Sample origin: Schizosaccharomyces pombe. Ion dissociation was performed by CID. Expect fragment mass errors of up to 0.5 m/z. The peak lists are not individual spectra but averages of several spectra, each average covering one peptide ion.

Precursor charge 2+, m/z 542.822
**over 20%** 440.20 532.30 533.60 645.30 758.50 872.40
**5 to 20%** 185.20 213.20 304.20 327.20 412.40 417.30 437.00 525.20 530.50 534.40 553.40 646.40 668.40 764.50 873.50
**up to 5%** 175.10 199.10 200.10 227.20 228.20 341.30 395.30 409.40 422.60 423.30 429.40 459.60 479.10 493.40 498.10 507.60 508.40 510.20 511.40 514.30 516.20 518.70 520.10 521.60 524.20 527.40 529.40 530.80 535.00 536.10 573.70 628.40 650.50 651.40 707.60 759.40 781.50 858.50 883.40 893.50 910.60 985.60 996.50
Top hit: VLNLIDIER (high)
Molecular formula: C48H85N13O15 | Bonds covered: 8 of 8 | Source protein: Signal recognition particle subunit srp72 (srp72, O59787) | Species: Schizosaccharomyces pombe | Order taken from the database: none
Annotated peaks: y1+ 175.10; a2+ 185.20; b2+ 213.20; y2+ 304.20; b3+ 327.20; a4+ 412.40; y3+ 417.30; b4-NH3+ 423.30; y7++ 437.00; b4+ 440.20; y8++ 493.40; y4+ 532.30; precursor-H2O++ 533.60; b5+ 553.40; y5+ 645.30; y5+ isotope 646.40; b6-NH3+ 651.40; b6+ 668.40; y6+ 758.50; y6+ isotope 759.40; b7-NH3+ 764.50; b7+ 781.50; y7+ 872.40; y7+ isotope 873.50; b8-NH3+ 893.50; b8+ 910.60; y8+ 985.60